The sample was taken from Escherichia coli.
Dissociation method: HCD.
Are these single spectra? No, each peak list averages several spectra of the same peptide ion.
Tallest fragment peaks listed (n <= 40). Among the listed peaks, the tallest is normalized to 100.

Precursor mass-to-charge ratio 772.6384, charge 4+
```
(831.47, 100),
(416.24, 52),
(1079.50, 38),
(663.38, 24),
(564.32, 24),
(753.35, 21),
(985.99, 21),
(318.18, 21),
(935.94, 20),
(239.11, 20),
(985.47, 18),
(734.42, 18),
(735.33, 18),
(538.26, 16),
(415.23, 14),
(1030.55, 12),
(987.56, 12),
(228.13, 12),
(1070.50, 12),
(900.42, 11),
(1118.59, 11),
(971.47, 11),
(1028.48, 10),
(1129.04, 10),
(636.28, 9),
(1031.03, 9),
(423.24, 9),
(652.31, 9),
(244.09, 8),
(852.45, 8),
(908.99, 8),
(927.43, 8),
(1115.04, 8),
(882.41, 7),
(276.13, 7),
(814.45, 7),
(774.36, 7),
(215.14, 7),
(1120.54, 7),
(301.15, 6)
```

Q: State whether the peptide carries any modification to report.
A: None to report.

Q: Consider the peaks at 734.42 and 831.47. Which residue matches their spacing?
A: Measured gap 97.05 versus residue mass 97.05: a match to proline (P).

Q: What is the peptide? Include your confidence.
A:
#1 HTAIDGGTFQNEITDRNVMGVPAVFVNGK (prob. 99%)

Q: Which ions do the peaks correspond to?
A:
- 318.18: y3
- 564.32: y5
- 663.38: y6
- 734.42: y7
- 831.47: y8
- 416.24: y8^2
- 987.56: y10
- 852.45: y16^2
- 908.99: y17^2
- 239.11: b2
- 423.24: b4
- 538.26: b5
- 652.31: b7
- 753.35: b8
- 900.42: b9
- 1028.48: b10
- 636.28: b12^2
- 935.94: b17^2
- 985.47: b18^2
- 1079.50: b20^2
- 1129.04: b21^2
- 301.15: y3-NH3
- 814.45: y8-NH3
- 882.41: b9-H2O
- 927.43: b17-NH3^2
- 1070.50: b20-H2O^2
- 215.14: internal-IT
- 244.09: internal-NE
- 276.13: internal-FQ
- 415.23: internal-PAVF
- 985.99: b18^2 isotope

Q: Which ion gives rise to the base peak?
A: What appears at m/z 831.47 is y8, namely the last 8 residues (PAVFVNGK), charge 1+.